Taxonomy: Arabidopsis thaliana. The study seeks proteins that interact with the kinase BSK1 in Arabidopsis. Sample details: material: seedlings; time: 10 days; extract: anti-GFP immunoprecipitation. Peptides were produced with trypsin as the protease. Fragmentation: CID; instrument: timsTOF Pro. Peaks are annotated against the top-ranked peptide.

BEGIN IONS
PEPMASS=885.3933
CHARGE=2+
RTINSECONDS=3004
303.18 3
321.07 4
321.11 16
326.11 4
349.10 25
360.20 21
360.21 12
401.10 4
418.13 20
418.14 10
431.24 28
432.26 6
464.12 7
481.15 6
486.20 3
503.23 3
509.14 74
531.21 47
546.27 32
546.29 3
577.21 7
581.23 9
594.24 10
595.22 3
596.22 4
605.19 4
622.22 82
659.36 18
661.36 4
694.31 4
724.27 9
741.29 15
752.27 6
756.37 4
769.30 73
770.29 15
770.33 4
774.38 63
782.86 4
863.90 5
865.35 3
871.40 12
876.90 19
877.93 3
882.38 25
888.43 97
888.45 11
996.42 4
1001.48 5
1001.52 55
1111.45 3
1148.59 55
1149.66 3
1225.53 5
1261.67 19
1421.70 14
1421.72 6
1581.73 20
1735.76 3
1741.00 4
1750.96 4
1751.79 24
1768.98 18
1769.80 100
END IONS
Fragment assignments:
- y3 +AGR, 303.18
- y4 +G, 360.20
- y5 +A, 431.24
- y6 +D, 546.27
- y7 +L, 659.36
- y8 +D, 774.38
- y9 +N, 888.43
- y10 +I, 1001.52
- y11 +F, 1148.59
- y12 +L, 1261.67
- y13 +C[+57.0215], 1421.70
- y14 +C[+57.0215], 1581.73
- b2 +[+57.0215]-MC[+57.0215], 349.10
- b3 +C[+57.0215], 509.14
- b4 +L, 622.22
- b5 +F, 769.30
- b6 +I, 882.38
- b7 +N, 996.42
- b8 +D, 1111.45
- y8-18, 756.37
- y9-17, 871.40
- y14-17(2+), 782.86
- a2, 321.11
- a5, 741.29
- p-17(2+), 876.90
- p, 1769.80
- internal C[+57.0215]C[+57.0215], 321.07
- internal C[+57.0215]C[+57.0215]LF, 581.23
Proposed sequence: [+57.0215]-MC[+57.0215]C[+57.0215]LFINDLDAGAGR, leaning; alternatively M[+57.0215]C[+57.0215]C[+57.0215]LFINDLDAGAGR, doubtful
Measured neutral mass: 1768.772 Da